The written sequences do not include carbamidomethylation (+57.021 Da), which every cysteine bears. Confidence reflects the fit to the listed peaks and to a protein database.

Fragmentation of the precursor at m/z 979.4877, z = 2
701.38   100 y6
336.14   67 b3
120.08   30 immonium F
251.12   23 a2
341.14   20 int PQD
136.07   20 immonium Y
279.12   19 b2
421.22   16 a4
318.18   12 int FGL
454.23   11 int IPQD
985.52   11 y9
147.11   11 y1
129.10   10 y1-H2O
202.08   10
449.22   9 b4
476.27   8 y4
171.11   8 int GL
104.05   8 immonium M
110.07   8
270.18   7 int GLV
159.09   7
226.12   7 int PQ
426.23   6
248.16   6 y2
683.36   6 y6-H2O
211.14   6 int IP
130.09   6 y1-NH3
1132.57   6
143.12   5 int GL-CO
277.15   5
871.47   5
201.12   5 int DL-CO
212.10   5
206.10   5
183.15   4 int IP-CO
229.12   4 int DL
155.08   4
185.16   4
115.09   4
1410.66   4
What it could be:
#1 MFGLVDYFNGIPQDLTK | 99%
Mods: none; Formula: C91H136N20O26S; Theoretical neutral mass: 1956.9655 Da; Explained intensity: 86%; Observed mass: 1956.961 Da

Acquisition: Proteins were digested with trypsin. Acquisition was done on Q Exactive. Processing: isotope clusters collapsed and converted to charge 1; other peaks left as measured.